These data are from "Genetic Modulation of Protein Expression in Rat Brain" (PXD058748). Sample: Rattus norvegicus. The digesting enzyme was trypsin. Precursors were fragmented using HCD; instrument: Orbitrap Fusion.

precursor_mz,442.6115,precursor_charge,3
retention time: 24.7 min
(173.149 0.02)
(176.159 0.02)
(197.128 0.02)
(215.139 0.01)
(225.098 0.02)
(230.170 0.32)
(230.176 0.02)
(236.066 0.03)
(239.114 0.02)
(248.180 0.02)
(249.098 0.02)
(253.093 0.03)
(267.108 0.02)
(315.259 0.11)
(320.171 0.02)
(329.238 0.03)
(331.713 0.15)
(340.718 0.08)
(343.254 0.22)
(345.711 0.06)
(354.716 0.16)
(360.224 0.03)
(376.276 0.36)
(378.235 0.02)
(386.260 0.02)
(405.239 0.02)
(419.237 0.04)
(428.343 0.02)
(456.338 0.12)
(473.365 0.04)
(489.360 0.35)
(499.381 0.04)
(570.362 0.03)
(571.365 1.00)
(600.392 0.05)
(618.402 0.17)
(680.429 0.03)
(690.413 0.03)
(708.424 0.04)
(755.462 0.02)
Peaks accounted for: 376.276 = y1 +K[TMT6plex]; 489.360 = y2 +I; 618.402 = y3 +E; 343.254 = b1 +[TMT6plex]-L; 708.424 = b4 +HDI; 354.716 = b4²⁺; 419.237 = b5²⁺ +E; 600.392 = y3-H2O; 690.413 = b4-H2O; 345.711 = b4-H2O²⁺; 315.259 = a1; 680.429 = a4; 225.098 = internal HD-CO; 253.093 = internal HD; 230.170 = cleaved tag
Candidate peptides:
1) [TMT6plex]-LHDIEIK[TMT6plex]: 45%
2) [TMT6plex]-LHDLELK[TMT6plex]: 45%
Observed mass: 1324.813 Da